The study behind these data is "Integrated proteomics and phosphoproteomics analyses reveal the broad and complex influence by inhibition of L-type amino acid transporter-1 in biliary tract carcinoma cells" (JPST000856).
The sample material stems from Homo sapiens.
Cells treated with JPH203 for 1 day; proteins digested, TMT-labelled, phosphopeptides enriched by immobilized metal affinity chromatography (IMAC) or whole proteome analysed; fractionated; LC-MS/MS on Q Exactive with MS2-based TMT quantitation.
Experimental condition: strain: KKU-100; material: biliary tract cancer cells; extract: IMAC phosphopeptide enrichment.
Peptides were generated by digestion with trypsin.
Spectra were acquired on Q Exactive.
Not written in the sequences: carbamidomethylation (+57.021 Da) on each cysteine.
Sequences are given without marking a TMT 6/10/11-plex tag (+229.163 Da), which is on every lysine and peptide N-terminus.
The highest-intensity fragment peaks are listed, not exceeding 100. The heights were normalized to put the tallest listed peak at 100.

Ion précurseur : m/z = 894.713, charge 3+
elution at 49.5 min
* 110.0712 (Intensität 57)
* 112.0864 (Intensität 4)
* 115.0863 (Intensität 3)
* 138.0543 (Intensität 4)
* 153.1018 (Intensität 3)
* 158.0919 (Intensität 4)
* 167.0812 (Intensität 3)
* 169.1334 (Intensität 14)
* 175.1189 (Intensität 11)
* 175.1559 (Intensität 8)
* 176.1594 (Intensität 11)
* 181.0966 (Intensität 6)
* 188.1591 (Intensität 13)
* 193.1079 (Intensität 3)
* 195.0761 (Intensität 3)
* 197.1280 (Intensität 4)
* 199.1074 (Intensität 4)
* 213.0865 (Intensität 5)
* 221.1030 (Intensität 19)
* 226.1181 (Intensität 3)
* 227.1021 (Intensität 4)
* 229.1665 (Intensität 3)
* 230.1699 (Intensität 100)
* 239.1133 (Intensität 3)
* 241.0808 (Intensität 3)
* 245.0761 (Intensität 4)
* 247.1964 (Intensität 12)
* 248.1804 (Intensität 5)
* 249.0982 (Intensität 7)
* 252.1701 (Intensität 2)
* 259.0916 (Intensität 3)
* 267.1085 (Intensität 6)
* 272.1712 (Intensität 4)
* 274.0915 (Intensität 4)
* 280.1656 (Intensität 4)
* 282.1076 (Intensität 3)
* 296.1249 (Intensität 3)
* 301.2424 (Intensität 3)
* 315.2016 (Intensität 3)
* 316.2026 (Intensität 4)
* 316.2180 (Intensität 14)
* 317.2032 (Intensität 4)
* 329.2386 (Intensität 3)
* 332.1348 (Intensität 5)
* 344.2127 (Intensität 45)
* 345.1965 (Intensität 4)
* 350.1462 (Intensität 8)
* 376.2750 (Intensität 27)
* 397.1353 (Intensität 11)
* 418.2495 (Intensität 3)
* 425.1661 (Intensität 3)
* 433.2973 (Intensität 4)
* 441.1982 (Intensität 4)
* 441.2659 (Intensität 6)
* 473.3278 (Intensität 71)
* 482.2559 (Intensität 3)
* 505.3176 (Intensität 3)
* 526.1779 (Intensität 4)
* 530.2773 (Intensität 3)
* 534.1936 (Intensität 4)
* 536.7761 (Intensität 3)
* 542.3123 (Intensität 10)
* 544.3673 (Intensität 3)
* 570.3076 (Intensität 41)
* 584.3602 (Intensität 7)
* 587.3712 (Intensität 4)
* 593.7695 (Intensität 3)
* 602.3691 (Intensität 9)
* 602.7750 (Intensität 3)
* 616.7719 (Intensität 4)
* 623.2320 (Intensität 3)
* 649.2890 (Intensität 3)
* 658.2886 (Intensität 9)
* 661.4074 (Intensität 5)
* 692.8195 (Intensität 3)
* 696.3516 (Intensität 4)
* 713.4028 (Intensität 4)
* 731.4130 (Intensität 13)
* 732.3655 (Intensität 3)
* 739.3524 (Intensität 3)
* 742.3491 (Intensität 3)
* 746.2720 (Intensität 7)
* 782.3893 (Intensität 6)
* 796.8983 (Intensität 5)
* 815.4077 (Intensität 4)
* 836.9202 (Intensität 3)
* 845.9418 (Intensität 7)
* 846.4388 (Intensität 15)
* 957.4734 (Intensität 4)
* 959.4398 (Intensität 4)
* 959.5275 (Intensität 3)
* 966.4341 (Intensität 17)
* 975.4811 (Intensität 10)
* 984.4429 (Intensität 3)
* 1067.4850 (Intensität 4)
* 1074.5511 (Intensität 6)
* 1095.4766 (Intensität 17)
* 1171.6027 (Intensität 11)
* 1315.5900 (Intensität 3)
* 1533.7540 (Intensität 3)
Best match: NPEPDS[Phospho]DEHT[Phospho]PVEDEEPK, 99%
Modifications: phosphorylation on S6 and phosphorylation on T10 | Chemical formula: C101[13C]8H168N24[15N]2O48P2 | Matched intensity: 65% | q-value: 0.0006 | Protein: NF-kappa-B-activating protein (NKAP, Q8N5F7) | Stretches of unproven order: P4-D5, S6-T10
What each peak is: immonium H at 110.0712, internal PV-CO at 169.1334, internal PV at 197.1280, internal PE-CO at 199.1074, internal PD at 213.0865, internal PE at 227.1021, cleaved tag at 230.1699, internal EH-CO at 239.1133, internal EE-H2O at 241.0808, internal DE at 245.0761, internal EH-H2O at 249.0982, internal EE at 259.0916, internal EH at 267.1085, a1 at 316.2180, b1 at 344.2127, y1 at 376.2750, internal PVED at 441.1982, b2 at 441.2659, y2 at 473.3278, a3 at 542.3123, b3 at 570.3076, y3-H2O at 584.3602, y3 at 602.3691, b9-H3PO4^2 at 616.7719, y10-H3PO4^2 at 696.3516, y4-H2O at 713.4028, y4 at 731.4130, b5 at 782.3893, y5 at 846.4388, y6-H2O at 957.4734, b7-H3PO4 at 966.4341, y6 at 975.4811, y7 at 1074.5511, b8-H3PO4 at 1095.4766, y8 at 1171.6027